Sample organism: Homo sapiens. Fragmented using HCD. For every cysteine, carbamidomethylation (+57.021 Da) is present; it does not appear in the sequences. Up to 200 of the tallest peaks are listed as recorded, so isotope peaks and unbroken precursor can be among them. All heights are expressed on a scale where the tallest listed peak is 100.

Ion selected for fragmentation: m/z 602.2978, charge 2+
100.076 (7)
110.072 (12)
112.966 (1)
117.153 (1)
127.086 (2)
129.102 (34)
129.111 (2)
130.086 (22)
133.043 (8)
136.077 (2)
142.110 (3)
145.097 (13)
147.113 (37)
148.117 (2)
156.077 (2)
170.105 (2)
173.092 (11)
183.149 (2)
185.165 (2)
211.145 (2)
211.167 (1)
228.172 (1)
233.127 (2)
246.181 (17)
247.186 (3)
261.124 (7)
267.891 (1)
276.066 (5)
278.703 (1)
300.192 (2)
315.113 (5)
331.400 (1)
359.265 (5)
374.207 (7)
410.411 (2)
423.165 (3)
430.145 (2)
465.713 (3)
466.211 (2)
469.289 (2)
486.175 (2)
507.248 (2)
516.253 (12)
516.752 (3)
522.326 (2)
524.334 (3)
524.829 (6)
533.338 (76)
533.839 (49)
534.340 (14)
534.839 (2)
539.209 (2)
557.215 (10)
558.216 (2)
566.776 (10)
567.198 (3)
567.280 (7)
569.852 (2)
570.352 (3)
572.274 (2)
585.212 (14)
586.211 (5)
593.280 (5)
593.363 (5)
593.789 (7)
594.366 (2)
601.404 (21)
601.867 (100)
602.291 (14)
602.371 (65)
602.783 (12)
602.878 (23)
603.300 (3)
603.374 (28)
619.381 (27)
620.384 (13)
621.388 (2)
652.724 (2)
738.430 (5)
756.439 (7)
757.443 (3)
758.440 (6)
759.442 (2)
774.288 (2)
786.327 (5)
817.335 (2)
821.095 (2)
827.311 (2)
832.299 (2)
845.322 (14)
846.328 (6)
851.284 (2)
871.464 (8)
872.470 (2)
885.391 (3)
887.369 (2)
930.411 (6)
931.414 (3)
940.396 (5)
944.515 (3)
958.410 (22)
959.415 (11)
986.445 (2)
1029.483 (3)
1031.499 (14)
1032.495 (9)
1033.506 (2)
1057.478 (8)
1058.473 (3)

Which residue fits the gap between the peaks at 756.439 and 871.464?
The residue matching the gap of 115.025 is aspartate (D), residue mass 115.027.

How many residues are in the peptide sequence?
10 residues long.

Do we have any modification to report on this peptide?
None.

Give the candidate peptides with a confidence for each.
ATCDHPYIVK
Match confidence: 99%

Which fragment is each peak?
147.113  y1
246.181  y2
359.265  y3
522.326  y4
619.381  y5
756.439  y6
871.464  y7
1031.499  y8
516.253  y8²⁺
566.776  y9²⁺
173.092  b2
585.212  b5
845.322  b7
423.165  b7²⁺
958.410  b8
1057.478  b9
129.102  y1-H2O
130.086  y1-NH3
228.172  y2-H2O
507.248  y8-H2O²⁺
315.113  b3-H2O
430.145  b4-H2O
567.198  b5-H2O
827.311  b7-H2O
940.396  b8-H2O
145.097  a2
557.215  a5
930.411  a8
1029.483  a9
593.789  precursor-NH3²⁺
602.291  precursor²⁺
233.127  int. PY-CO
261.124  int. PY
276.066  int. CD
374.207  int. PYI
110.072  immonium H
133.043  immonium C(cam)
136.077  immonium Y
148.117  y1 M+1
247.186  y2 M+1
516.752  y8²⁺ M+1
558.216  a5 M+1
567.280  y9²⁺ M+1
586.211  b5 M+1
620.384  y5 M+1
621.388  y5 M+2
757.443  y6 M+1
846.328  b7 M+1
872.470  y7 M+1
931.414  a8 M+1
959.415  b8 M+1
1032.495  y8 M+1
1033.506  y8 M+2
1058.473  b9 M+1

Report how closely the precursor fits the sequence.
Since the calculated m/z is 602.2950, the error works out to +4.7 ppm.